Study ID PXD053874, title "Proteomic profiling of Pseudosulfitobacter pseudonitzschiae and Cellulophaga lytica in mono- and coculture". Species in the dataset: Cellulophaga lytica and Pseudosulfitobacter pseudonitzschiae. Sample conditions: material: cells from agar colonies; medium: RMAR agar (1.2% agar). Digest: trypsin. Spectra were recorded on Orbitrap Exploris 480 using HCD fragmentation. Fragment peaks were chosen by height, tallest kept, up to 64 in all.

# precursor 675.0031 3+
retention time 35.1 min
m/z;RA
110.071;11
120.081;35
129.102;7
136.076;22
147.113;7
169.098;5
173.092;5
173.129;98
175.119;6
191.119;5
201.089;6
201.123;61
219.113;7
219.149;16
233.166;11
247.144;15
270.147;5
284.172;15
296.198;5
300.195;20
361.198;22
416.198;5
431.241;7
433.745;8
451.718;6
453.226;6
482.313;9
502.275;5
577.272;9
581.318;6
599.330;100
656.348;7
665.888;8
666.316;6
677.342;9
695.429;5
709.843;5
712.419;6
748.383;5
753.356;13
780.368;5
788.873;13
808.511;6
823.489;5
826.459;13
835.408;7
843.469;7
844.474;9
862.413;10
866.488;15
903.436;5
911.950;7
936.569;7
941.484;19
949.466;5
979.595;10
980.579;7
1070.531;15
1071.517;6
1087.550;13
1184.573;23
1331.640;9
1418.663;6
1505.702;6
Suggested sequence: SIVFASSFNEDNIPAFHK, very strong
PTMs: none
Monoisotopic mass: 2021.9847 Da
Precursor mass error: +1.4 ppm
Share of listed intensity explained: 69%
Observed mass: 2021.987 Da
Specificity: one end was not made by the enzyme
Marked peaks: imm H = 110.07, imm F = 120.08, y1-H2O = 129.10, y1 = 147.11, internal PA = 169.10, a2 = 173.13, internal FA-CO = 191.12, b2 = 201.12, internal FA = 219.11, internal VF-CO = 219.15, internal VF = 247.14, y2 = 284.17, b3 = 300.20, y3 = 431.24, internal PAFH = 453.23, y4 = 502.28, y5 = 599.33, y11 2+ = 666.32, y12 2+ = 709.84, y6 = 712.42, y13 2+ = 753.36, y14-NH3 2+ = 780.37, y14 2+ = 788.87, y7 = 826.46, y15 2+ = 862.41, y16-NH3 2+ = 903.44, y16 2+ = 911.95, y8 = 941.48, y9 = 1070.53, y10 = 1184.57, y11 = 1331.64, y12 = 1418.66, y13 = 1505.70